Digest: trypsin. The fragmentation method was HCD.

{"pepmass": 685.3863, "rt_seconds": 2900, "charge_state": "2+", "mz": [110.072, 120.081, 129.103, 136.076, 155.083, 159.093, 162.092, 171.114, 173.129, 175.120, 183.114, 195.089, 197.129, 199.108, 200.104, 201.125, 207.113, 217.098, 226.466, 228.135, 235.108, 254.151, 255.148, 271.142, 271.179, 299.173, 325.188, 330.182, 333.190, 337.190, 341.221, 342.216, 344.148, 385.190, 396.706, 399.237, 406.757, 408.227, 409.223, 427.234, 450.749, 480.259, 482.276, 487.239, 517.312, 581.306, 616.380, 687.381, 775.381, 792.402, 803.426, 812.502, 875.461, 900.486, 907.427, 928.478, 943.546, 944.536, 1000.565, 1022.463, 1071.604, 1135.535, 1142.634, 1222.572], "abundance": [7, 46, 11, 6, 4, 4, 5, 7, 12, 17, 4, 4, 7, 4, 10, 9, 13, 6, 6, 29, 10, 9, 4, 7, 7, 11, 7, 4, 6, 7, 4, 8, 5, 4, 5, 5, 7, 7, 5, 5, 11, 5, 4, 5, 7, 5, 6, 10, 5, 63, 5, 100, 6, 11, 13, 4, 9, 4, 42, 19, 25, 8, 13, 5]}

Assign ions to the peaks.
[(175.120, "y1"), (517.312, "y5"), (616.380, "y6"), (812.502, "y8"), (406.757, "y8++"), (943.546, "y9"), (1000.565, "y10"), (1071.604, "y11"), (1142.634, "y12"), (228.135, "b3"), (299.173, "b4"), (427.234, "b6"), (330.182, "y3-NH3"), (409.223, "b6-H2O"), (271.179, "a4"), (399.237, "a6"), (200.104, "AAG internal"), (341.221, "VGLA internal"), (385.190, "GMPV internal")]

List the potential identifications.
AGVAAGMPVVGLATR (almost certain)